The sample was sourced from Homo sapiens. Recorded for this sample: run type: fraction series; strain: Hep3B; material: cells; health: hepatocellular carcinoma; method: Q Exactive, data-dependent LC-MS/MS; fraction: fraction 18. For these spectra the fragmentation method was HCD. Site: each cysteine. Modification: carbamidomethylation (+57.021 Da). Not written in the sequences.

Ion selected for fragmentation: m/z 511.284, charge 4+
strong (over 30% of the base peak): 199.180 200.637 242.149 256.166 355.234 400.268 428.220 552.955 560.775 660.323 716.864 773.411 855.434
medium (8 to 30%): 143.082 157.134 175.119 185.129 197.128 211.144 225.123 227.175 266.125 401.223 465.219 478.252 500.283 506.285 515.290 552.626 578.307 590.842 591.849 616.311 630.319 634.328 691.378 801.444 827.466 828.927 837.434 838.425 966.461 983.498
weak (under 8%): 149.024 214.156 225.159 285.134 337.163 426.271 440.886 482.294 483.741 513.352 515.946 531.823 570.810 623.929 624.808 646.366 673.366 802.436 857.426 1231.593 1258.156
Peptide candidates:
  AALLQLLAQHQPQDDPKR (confident, 99%)
Chemical formula: C89H148N28O27
Monoisotopic mass: 2041.1069 Da
Share of listed intensity explained: 71%
Cleavages seen: 14 of 17
Source protein: Cyclin-dependent kinase 13 (CDK13, Q14004)
Location: 1300-1317
Species: Homo sapiens
Observed mass: 2041.107 Da
Annotated peaks: y1+ = 175.119, y3+ = 400.268, y3++ = 200.637, y4+ = 515.290, y5+ = 630.319, y7+ = 855.434, y7++ = 428.220, y8+ = 983.498, y9++ = 560.775, y10++ = 624.808, y11++ = 660.323, y12++ = 716.864, y12+++ = 478.252, y13++ = 773.411, y13+++ = 515.946, y14++ = 837.434, b2+ = 143.082, b3+ = 256.166, y8-NH3+ = 966.461, y8-NH3++ = 483.741, y10-NH3+ = 1231.593, y14-NH3++ = 828.927, AL-CO internal = 157.134, AL internal = 185.129, LL-CO internal = 199.180, LQ-CO internal = 214.156, LL internal = 227.175, LQ internal = 242.149, QH internal = 266.125, AQH internal = 337.163, LLQ internal = 355.234, ALLQ internal = 426.271, AQHQ internal = 465.219